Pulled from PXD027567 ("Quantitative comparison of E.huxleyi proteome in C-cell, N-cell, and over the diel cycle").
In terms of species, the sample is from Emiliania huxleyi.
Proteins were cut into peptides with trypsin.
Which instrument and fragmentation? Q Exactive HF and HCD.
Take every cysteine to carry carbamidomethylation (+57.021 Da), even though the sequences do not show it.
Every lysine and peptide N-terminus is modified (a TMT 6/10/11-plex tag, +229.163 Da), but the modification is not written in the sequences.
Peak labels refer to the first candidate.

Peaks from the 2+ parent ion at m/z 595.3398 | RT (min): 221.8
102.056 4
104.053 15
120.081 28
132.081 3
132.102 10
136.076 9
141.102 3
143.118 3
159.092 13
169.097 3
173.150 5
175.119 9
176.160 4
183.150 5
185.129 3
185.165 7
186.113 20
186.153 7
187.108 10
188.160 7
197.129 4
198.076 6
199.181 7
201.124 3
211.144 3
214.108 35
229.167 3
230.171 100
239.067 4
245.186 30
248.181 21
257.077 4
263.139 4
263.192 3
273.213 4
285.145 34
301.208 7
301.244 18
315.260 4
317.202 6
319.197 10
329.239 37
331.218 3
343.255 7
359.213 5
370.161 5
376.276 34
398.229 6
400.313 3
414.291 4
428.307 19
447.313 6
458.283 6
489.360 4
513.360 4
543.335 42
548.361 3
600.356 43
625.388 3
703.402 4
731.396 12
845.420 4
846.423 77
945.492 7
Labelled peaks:
132.102,y1
245.186,y2
329.239,b1
428.307,b2
543.335,b3
600.356,b4
731.396,b5
846.423,b6
945.492,b7
301.244,a1
400.313,a2
703.402,a5
104.053,immonium M
230.171,cleaved tag
Match: VVDGMDVLL
Confidence: 99%
Mods: only the fixed ones; Chemical formula: C50[13C]4H93N10[15N]O16S; Calculated mass: 1188.6627 Da; Matched intensity: 51%; Bond coverage: 8 of 8; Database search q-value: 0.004; Observed mass: 1188.665 Da; Cleavage: one end was not made by the enzyme